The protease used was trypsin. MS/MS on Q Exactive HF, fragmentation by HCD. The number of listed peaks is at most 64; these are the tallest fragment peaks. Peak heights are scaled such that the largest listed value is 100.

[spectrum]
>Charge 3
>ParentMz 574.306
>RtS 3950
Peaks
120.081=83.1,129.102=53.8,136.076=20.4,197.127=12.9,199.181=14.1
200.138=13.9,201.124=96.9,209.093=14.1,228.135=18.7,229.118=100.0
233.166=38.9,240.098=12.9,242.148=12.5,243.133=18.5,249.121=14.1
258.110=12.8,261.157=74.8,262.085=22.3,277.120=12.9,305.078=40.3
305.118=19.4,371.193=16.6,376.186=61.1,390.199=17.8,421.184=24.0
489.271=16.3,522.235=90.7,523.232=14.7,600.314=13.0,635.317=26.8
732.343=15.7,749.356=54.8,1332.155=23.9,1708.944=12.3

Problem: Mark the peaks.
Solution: 261.157 (y2 +NK); 421.184 (y3 +C[+57.0215]); 522.235 (y4 +T); 635.317 (y5 +I); 749.356 (y6 +N); 229.118 (b2 +VE); 376.186 (b3 +F); 489.271 (b4 +L); 129.102 (y1-18); 732.343 (y6-17); 201.124 (a2); 200.138 (int IN-28); 228.135 (int IN); 240.098 (int EQ-18); 242.148 (int QI); 243.133 (int LE); 249.121 (int EF-28); 258.110 (int EQ); 262.085 (int TC[+57.0215]); 277.120 (int EF); 371.193 (int LEQ); 390.199 (int EFL); 120.081 (imm F)

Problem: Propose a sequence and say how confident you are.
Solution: {"VEFLLEQINITC[+57.0215]NK": "99%"}

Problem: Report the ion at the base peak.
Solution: That peak, m/z 229.118, is b2: the first 2 residues (VE), charge 1+.

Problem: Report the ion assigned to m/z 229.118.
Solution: mz=229.118; ion=b2; description=the first 2 residues (VE), charge 1+

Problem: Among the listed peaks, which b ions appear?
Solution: b2, b3 and b4.

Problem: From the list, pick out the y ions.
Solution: y2, y3, y4, y5 and y6.